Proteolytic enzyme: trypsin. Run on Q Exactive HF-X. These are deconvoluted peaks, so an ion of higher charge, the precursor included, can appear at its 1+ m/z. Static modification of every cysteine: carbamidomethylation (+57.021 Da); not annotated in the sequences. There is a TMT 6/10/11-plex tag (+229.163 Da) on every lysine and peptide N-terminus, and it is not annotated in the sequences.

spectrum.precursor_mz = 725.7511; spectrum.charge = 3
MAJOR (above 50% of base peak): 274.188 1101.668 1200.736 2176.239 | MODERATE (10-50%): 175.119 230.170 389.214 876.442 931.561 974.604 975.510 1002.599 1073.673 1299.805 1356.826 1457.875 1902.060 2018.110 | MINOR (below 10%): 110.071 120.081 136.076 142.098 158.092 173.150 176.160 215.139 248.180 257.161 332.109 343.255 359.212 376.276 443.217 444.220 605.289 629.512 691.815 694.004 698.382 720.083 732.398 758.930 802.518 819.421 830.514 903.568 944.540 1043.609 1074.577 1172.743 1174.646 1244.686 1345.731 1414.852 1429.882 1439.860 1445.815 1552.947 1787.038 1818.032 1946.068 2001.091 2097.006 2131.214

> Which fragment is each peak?
y2 at 274.19; b6 at 1101.67; b7 at 1200.74; b5 at 1002.60; cleaved tag at 230.17; y1 at 175.12; b8 at 1299.81; a6 at 1073.67; b9 at 1356.83; y8 at 876.44; a5 at 974.60; y3 at 389.21; b10 at 1457.88; y9 at 975.51; b14 at 1902.06; b4 at 931.56; b10-H2O at 1439.86; y10 at 1074.58; a7 at 1172.74; y2-NH3 at 257.16; b1 at 359.21; a4 at 903.57; y1-NH3 at 158.09; b3 at 830.51; a10 at 1429.88; y12 at 1244.69; y7 at 819.42; y13 at 1345.73; a3 at 802.52; y5 at 605.29; b11-H2O at 1552.95; internal-TDD at 332.11; internal-TI at 215.14; b13 at 1787.04

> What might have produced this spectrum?
ENKTAVVVGTITDDVR - 0.99